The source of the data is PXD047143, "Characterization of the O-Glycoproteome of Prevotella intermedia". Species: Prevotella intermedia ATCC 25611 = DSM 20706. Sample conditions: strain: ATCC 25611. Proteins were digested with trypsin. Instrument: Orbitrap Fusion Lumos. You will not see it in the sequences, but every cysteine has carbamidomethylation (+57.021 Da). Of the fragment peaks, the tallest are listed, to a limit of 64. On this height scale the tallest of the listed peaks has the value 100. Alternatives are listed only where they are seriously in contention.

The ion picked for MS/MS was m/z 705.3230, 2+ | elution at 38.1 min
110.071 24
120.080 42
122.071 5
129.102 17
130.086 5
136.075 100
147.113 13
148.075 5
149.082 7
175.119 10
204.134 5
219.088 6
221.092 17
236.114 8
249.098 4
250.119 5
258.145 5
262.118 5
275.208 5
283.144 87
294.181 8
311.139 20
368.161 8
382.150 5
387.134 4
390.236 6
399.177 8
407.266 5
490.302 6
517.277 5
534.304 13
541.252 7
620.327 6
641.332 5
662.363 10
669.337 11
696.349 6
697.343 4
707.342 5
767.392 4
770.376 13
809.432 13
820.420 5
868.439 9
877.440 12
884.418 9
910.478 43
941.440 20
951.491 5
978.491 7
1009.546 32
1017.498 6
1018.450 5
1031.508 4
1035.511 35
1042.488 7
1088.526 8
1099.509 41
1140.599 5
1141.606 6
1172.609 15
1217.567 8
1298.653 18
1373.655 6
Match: YFGTGNESM[Oxidation]LFK
Confidence in the match: confident, 99%
Also possible: -
Modified residues: oxidation on M9; Molecular formula: C64H92N14O20S; Precursor mass error: -1.3 ppm; Matched intensity: 56%; Bond coverage: 9 of 11; Order not fixed by the main ion series: Y1-F2, S8-M9
What each peak is:
110.071 24 n/a
120.080 42 F immonium
122.071 5 n/a
129.102 17 y1-18
130.086 5 y1-17
136.075 100 Y immonium
147.113 13 y1
148.075 5 n/a
149.082 7 n/a
175.119 10 n/a
204.134 5 n/a
219.088 6 n/a
221.092 17 n/a
236.114 8 n/a
249.098 4 n/a
250.119 5 n/a
258.145 5 n/a
262.118 5 n/a
275.208 5 n/a
283.144 87 a2
294.181 8 y2
311.139 20 b2
368.161 8 b3
382.150 5 n/a
387.134 4 n/a
390.236 6 y3-17
399.177 8 n/a
407.266 5 y3
490.302 6 y4-64
517.277 5 n/a
534.304 13 n/a
541.252 7 y10-18^2
620.327 6 n/a
641.332 5 y5
662.363 10 n/a
669.337 11 n/a
696.349 6 n/a
697.343 4 n/a
707.342 5 n/a
767.392 4 n/a
770.376 13 y6
809.432 13 n/a
820.420 5 y7-64
868.439 9 n/a
877.440 12 y8-64
884.418 9 y7
910.478 43 n/a
941.440 20 y8
951.491 5 n/a
978.491 7 y9-64
1009.546 32 n/a
1017.498 6 n/a
1018.450 5 n/a
1031.508 4 n/a
1035.511 35 y10-64
1042.488 7 y9
1088.526 8 n/a
1099.509 41 y10
1140.599 5 n/a
1141.606 6 n/a
1172.609 15 n/a
1217.567 8 n/a
1298.653 18 n/a
1373.655 6 n/a